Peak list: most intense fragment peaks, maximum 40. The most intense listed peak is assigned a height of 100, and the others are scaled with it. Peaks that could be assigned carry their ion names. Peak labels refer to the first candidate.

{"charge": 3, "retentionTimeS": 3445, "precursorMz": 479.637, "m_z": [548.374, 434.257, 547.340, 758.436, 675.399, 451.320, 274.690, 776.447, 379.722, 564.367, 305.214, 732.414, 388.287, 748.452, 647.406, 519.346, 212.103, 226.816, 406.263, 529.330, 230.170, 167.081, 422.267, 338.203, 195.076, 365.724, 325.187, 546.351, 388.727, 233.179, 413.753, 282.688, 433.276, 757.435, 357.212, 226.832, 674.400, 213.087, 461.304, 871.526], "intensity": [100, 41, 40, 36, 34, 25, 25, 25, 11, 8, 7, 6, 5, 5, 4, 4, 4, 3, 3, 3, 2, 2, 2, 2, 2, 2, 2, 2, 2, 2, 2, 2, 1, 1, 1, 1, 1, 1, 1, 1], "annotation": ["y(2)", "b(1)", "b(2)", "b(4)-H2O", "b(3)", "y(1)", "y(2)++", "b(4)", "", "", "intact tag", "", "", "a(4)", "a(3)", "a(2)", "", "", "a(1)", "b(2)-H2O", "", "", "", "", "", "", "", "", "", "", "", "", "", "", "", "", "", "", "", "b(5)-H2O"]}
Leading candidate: (+304.21)-ELQTIPK(+304.21) (0.99)
Modified residues: a TMTpro tag on the N-terminus and a TMTpro tag on K7; Formula: C53[13C]14H115N11[15N]4O18; Calculated mass: 1435.8896 Da; Share of listed intensity explained: 83%; Cleavages seen: 6 of 6; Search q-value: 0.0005; Observed mass: 1435.889 Da; Stretches of unproven order: none

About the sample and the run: Protein cleavage by trypsin. Note that the instrument was Orbitrap Fusion Lumos.